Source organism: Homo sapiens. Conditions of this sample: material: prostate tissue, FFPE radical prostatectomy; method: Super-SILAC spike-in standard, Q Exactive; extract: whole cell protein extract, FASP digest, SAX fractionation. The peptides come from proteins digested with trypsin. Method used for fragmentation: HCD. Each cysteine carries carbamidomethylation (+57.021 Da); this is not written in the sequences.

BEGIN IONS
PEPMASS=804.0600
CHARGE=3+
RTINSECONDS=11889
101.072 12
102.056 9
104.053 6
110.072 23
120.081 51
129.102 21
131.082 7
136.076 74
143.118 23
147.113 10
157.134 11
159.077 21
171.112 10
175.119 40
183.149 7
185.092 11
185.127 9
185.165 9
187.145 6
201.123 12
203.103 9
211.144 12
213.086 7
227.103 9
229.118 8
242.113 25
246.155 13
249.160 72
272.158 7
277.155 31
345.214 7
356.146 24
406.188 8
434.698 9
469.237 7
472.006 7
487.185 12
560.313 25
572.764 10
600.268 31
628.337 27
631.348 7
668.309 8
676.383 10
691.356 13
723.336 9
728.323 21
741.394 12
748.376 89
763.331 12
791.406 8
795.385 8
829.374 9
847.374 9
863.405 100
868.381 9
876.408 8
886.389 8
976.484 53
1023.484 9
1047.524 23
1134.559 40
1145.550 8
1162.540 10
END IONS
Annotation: 101.072 (imm Q) | 102.056 (imm E) | 104.053 (imm M) | 131.082 (internal-TG-CO) | 136.076 (imm Y) | 143.118 (internal-GI-CO) | 157.134 (internal-AI-CO) | 159.077 (internal-TG) | 171.112 (internal-GI) | 175.119 (y1) | 185.127 (internal-AI) | 201.123 (internal-IS) | 227.103 (internal-PE) | 229.118 (internal-ID) | 246.155 (y2) | 249.160 (a2) | 272.158 (internal-TGI) | 277.155 (b2) | 356.146 (internal-PEE) | 487.185 (internal-PEEM) | 560.313 (y5) | 600.268 (internal-PEEMI) | 691.356 (y6) | 728.323 (internal-PEEMIQ) | 748.376 (y7) | 763.331 (b6) | 863.405 (y8) | 876.408 (b7) | 976.484 (y9) | 1047.524 (y10) | 1134.559 (y11) | 1162.540 (b10)
Match: IYPEEMIQTGISAIDGMNSIAR selected as M+1 [75%]; else IYPEEMIQ(deam)TGISAIDGMNSIAR [15%]
Deamidation and a 13C precursor both add about 1 Da.
From protein: V-type proton ATPase subunit B, brain isoform (ATP6V1B2, P21281)
Location: 164-185
Protein's organism: Homo sapiens
Precursor neutral mass: 2409.158 Da (M+1 peak)